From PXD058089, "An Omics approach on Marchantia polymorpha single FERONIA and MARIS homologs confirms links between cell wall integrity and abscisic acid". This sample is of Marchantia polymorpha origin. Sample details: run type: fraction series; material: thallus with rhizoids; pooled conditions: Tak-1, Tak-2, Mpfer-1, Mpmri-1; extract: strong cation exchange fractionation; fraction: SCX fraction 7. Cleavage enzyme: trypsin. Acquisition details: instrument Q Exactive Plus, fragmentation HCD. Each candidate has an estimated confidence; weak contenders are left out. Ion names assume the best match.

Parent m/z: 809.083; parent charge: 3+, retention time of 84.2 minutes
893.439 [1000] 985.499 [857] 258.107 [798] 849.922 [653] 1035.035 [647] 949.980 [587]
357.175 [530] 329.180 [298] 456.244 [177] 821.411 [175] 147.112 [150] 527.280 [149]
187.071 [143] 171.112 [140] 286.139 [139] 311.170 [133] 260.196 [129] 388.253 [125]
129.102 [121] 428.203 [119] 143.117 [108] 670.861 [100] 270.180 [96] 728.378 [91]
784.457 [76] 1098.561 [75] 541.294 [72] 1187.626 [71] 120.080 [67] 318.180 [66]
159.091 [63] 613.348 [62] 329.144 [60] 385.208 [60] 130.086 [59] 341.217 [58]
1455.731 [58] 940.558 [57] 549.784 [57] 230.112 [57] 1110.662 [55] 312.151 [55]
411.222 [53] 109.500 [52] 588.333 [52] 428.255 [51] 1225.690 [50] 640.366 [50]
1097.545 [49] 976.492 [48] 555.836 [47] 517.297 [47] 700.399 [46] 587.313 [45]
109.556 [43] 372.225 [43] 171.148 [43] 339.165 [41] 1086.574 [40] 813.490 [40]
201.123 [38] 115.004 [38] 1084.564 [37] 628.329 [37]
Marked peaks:
mz,ion
129.102,y1-H2O
130.086,y1-NH3
143.117,int. AV-CO
147.112,y1
159.091,imm W
171.112,int. AV
187.071,b2
201.123,int. LS
230.112,a3
258.107,b3
260.196,y2
270.180,int. AVV
286.139,int. DAV
329.144,int. AEGA
329.180,a4
339.165,b4-H2O
341.217,int. AVVA
357.175,b4
385.208,int. DAVV
388.253,y4
456.244,b5
517.297,y5
527.280,b6
555.836,y11++
588.333,y6
613.348,y12++
640.366,b7
670.861,y13++
728.378,y14++
784.457,y8
849.922,y16++
893.439,y17++
940.558,y9
949.980,y18++
976.492,y19-H2O++
985.499,y19++
1035.035,y20++
1084.564,y21++
1110.662,y11
1225.690,y12
1455.731,y14
Candidates:
1) ADAVVALSGWDDDAVRPVAEGALK (prob. 0.99)
Modifications: none; Formula: C106H169N29O36; Calculated monoisotopic mass: 2424.2285 Da; Explained intensity: 85%; Cleavages seen: 18 of 23; Protein: CS domain-containing protein (AXG93_1440s1080, A0A176W3G8); Residues: 343-366; Measured neutral mass: 2424.227 Da